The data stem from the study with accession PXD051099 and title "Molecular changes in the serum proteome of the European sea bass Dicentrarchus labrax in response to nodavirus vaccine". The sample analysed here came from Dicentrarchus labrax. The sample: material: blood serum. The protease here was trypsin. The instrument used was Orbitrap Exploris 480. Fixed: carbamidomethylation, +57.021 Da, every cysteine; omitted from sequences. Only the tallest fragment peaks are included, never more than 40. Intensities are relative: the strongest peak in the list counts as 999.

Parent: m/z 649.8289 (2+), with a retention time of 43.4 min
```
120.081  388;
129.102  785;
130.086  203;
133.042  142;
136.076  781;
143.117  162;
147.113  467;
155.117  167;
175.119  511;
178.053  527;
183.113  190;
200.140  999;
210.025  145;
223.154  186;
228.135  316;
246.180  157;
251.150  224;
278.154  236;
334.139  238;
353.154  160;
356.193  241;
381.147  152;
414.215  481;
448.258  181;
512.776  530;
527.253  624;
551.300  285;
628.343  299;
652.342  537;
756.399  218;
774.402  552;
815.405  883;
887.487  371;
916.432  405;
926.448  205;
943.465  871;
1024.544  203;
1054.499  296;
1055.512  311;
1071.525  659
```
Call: NLQQYTFQTR (secure, 99%)
Modifications: none | Chemical formula: C57H87N17O18 | Monoisotopic mass: 1297.6415 Da | Precursor mass error: +1.3 ppm | Backbone bonds with an ion: 6 of 9 | Neutral mass: 1297.643 Da | Peptide ends: one end was not made by the enzyme | Order not fixed by the main ion series: N1-L2, F7-T9
Fragment matches:
  120.081 imm(F)
  136.076 imm(Y)
  175.119 y1
  200.140 a2
  228.135 b2
  356.193 b3
  551.300 y4
  652.342 y5
  815.405 y6
  943.465 y7
  1054.499 y8-NH3
  1071.525 y8